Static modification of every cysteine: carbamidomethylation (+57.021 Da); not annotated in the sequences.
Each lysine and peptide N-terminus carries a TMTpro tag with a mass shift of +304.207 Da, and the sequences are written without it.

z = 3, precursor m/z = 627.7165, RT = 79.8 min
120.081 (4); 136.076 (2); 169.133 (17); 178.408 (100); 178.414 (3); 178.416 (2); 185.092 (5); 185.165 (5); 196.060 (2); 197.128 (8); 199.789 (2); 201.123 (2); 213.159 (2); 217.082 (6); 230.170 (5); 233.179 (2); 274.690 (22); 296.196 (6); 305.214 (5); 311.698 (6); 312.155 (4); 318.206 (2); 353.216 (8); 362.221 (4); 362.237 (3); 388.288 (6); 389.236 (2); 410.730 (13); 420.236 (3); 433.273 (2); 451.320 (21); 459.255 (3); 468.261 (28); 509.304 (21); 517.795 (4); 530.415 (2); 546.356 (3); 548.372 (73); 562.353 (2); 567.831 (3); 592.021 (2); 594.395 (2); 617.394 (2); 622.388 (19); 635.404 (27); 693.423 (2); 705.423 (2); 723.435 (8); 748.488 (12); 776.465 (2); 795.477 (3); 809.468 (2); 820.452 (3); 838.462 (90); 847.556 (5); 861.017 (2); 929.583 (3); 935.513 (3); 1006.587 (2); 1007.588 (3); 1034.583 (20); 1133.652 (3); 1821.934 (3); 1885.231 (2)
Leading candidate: GFITDPVVLSPK
Probability: 99%
Elemental formula: C76[13C]14H147N15[15N]4O23
Error: +0.4 ppm
Explained intensity: 64%
Species: Homo sapiens
Neutral mass: 1880.128 Da
Stretches of unproven order: none
What each peak is:
120.081 Imm-F
169.133 internal-PV-CO
185.092 internal-SP
185.165 internal-VL-CO
197.128 internal-PV
201.123 internal-LS
213.159 internal-VL
217.082 internal-TD
274.690 y2(2+)
296.196 internal-PVV
305.214 cleaved tag
312.155 internal-DPV
318.206 y3(2+)
362.237 b1
451.320 y1
509.304 b2
548.372 y2
594.395 a3
617.394 y3-H2O
622.388 b3
635.404 y3
705.423 b4-H2O
723.435 b4
748.488 y4
820.452 b5-H2O
838.462 b5
847.556 y5
935.513 b6
1006.587 a7
1007.588 a7 iso1
1034.583 b7
1133.652 b8

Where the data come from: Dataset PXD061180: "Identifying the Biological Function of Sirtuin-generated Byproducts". Sample source (organism): Homo sapiens. Sample conditions: strain: HCT116; material: cell lysate; extract: soluble fraction after 48-58 °C heat gradient; multiplexed treatments: water control, O-acetyl-ADP-ribose, ADP-ribose, nicotinamide, NAD, AMP (1 mM each). Proteins were proteolysed with trypsin. The fragmentation method was HCD, and the measurements were made on Orbitrap Fusion Lumos.